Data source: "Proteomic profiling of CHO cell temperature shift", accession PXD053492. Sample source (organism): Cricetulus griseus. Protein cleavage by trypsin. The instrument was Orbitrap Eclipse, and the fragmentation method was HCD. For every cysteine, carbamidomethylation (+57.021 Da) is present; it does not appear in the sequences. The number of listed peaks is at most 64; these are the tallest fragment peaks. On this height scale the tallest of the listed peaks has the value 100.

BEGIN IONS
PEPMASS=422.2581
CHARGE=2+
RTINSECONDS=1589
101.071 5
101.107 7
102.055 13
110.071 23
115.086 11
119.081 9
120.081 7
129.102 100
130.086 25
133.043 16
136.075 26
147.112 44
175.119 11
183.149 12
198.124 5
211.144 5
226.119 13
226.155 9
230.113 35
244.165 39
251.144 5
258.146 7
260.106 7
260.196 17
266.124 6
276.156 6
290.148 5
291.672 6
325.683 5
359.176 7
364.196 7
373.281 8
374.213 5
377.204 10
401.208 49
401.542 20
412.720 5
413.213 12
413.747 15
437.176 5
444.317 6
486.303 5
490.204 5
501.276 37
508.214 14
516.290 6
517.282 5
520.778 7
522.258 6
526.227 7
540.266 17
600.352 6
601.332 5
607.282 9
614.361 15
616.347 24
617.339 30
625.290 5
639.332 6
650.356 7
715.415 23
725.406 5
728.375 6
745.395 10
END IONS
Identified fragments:
  147.112 y1
  244.165 y2
  517.282 y4
  616.347 y5
  715.415 y6
  600.352 b5
  129.102 y1-H2O
  130.086 y1-NH3
  226.155 y2-H2O
  211.144 b2-NH3
  291.672 b5-H2O²⁺
  101.107 a1
  413.747 prec-NH3²⁺
  359.176 int VVC
  133.043 imm. C(cam)
Call: KVVCIPK (almost certain)
Formula: C38H70N10O9S
Precursor mass error: -3.7 ppm
Matched intensity: 37%
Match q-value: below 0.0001
From protein: Aldo-keto reductase family 1 member A1 (AKR1A1, O70473)
Residues: 256-262
Species: Cricetulus griseus
Order not shown by the fragments: C4-I5
Probable co-eluting peptide: ESHTAVVYTEK/3 at m/z 421.88, with y2 276.156, y3 377.204, b5 526.227, y4 540.266, b6 625.290, y5 639.332